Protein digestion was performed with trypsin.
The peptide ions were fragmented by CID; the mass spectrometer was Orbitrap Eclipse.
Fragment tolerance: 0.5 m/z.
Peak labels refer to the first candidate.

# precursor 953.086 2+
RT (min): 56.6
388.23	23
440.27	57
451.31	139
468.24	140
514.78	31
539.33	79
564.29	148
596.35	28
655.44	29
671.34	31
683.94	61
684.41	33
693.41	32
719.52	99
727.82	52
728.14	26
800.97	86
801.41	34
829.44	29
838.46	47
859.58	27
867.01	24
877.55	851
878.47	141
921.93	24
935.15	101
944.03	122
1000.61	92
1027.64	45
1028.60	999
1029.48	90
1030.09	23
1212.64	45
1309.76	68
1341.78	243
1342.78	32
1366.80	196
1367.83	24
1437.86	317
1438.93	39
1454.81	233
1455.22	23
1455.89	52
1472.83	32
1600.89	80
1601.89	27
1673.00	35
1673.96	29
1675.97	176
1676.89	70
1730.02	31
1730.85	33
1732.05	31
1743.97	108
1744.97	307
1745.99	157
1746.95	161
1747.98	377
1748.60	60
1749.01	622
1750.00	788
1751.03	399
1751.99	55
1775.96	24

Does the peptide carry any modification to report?
Yes. Modification entry: a TMTpro tag on the N-terminus, a TMTpro tag on K4 and a TMTpro tag on K9.

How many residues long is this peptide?
Its length is 9 residues.

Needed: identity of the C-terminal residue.
Lysine [K].

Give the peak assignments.
451.31 y1+ +K[TMTpro]
564.29 y2+ +L
693.41 y3+ +E
877.55 y5+ +PS
1309.76 y6+ +K[TMTpro]
655.44 y6++
1366.80 y7+ +G
683.94 y7++
1437.86 y8+ +A
719.52 y8++
468.24 b1+ +[TMTpro]-Y
539.33 b2+ +A
596.35 b3+ +G
1028.60 b4+ +K[TMTpro]
514.78 b4++
1212.64 b6+ +PS
1341.78 b7+ +E
671.34 b7++
1454.81 b8+ +L
859.58 y5-H2O+
440.27 a1+
1000.61 a4+
944.03 parent-H2O++
878.47 y5+ isotope
1029.48 b4+ isotope
1342.78 b7+ isotope
1367.83 y7+ isotope
1438.93 y8+ isotope

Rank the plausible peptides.
[TMTpro]-YAGK[TMTpro]PSELK[TMTpro]
Assignment confidence: 99%

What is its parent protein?
Aminopeptidase N (J4032_14500, A0ABY3WPW3), residues 129 to 137; number of other genes with the same peptide: 1.

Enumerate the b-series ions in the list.
b1, b2, b3, b4, b6, b7 and b8.